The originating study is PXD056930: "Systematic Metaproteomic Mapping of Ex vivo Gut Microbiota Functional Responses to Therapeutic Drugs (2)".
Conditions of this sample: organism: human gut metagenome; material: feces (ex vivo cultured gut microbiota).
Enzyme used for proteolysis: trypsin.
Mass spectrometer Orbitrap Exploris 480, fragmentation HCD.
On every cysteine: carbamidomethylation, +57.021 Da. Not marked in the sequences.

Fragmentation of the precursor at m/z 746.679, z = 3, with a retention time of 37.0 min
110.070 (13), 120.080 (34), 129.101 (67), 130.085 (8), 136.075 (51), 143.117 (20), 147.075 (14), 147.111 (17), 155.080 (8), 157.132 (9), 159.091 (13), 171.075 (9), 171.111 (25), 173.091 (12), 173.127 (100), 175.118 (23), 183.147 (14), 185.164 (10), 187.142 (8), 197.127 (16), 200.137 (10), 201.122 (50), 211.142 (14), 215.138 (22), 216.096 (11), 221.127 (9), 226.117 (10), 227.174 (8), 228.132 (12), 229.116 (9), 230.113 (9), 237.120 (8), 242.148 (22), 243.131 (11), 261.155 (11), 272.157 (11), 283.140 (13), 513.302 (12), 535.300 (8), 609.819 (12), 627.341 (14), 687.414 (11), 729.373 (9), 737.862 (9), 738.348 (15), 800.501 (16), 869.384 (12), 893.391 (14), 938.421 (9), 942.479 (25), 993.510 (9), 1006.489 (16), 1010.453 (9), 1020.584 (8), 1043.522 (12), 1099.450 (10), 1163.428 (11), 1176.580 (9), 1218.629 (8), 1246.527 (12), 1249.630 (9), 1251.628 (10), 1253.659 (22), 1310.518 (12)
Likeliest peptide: TVATQSLNIFGDHSDVM[Oxidation]ACR
Probability: 90%
Modified residues: oxidation on M17
Measured neutral mass: 2237.015 Da
Order taken from the database: T1-V2, T4-Q5, S6-I9, F10-C19
Peaks accounted for: imm H 110.070; imm F 120.080; a2 173.127; y1 175.118; b2 201.122; b3 272.157; y15^2 869.384; y18-H2O^2 1010.453; y10-CH4SO 1099.450; y11-CH4SO 1246.527; y11 1310.518